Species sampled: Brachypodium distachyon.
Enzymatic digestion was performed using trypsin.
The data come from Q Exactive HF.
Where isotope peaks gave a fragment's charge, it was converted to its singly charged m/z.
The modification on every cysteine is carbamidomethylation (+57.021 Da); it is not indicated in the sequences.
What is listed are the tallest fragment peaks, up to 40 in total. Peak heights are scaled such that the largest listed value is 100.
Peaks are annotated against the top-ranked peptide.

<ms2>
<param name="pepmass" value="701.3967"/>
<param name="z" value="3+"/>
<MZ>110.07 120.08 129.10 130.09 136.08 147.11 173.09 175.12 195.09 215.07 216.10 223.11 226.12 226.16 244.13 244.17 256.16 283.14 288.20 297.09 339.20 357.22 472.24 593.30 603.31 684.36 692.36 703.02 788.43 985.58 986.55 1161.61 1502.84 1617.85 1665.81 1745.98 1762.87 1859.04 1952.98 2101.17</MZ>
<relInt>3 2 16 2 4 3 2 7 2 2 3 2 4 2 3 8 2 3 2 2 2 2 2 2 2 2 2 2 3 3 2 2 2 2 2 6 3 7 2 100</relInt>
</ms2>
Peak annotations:
m/z 147.11: y1+ +K
m/z 244.17: y2+ +P
m/z 1745.98: y15+
m/z 244.13: b2+ +DK
m/z 357.22: b3+ +L
m/z 472.24: b4+ +N(+0.98)
m/z 1617.85: b14+
m/z 1859.04: b16+ +IK
m/z 129.10: y1-H2O+
m/z 130.09: y1-NH3+
m/z 226.16: y2-H2O+
m/z 985.58: y17-NH3++
m/z 226.12: b2-H2O+
m/z 339.20: b3-H2O+
m/z 136.08: Imm-Y
Potential peptides:
* DKLN(+0.98)KYGRPLLGCTIKPK (probable, 90%)
Molecular formula: C94H160N26O26S
Mass error: -1.7 ppm
Intensity explained: 29%
Cleavages seen: 6 of 17
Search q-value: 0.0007
Observed mass: 2101.168 Da
Stretches of unproven order: D1-K2, K5-T14, I15-K16